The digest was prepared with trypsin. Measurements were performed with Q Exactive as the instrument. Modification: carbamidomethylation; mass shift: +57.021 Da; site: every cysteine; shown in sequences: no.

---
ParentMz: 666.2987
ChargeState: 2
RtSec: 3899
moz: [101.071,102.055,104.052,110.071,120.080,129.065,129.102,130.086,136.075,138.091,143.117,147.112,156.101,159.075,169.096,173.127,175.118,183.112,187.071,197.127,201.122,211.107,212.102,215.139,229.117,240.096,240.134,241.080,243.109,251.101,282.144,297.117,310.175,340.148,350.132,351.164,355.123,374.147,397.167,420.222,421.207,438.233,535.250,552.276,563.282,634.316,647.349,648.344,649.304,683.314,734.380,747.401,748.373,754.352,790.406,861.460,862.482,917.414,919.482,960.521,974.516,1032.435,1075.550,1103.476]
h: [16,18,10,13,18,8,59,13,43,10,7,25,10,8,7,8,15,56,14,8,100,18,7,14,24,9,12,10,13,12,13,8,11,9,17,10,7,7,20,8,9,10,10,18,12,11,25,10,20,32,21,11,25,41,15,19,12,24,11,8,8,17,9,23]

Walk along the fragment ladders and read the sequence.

From precursor m/z 666.2987 and charge 2+, the neutral mass comes to 1330.583 Da.

y series (read from the C-terminus; start 19.018, water plus a proton):
y1 147.112: +128.094 = K
y2 310.175: +163.063 = Y
y3 438.233: +128.058 = Q
y4 552.276: +114.043 = N
y5 683.314: +131.038 = M
y6 754.352: +71.038 = A
y7 917.414: +163.062 = Y
y8 1032.435: +115.021 = D
y9 1103.476: +71.041 = A
What is left from the last y ion to MH+: 228.11 = a gap that may be D + L/I, or E + V (this step gives no order)

That gives <gap 228.11>ADYAMNQYK; these steps do not settle the rest.

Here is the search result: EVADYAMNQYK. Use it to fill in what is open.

- EV: calculated 228.111, observed 228.11
Its calculated mass is 1330.586 Da, and the precursor gives 1330.583.

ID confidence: high
Interpreted peaks: 101.071 imm. Q; 102.055 a1; 104.052 imm. M; 129.102 y1-H2O; 130.086 y1-NH3; 136.075 imm. Y; 147.112 y1; 159.075 internal AD-CO; 187.071 internal AD; 201.122 a2; 211.107 b2-H2O; 229.117 b2; 243.109 internal NQ; 282.144 b3-H2O; 310.175 y2; 350.132 internal ADY; 374.147 internal MNQ; 397.167 b4-H2O; 420.222 y3-H2O; 421.207 y3-NH3; 438.233 y3; 535.250 y4-NH3; 552.276 y4; 683.314 y5; 754.352 y6; 917.414 y7; 1032.435 y8; 1103.476 y9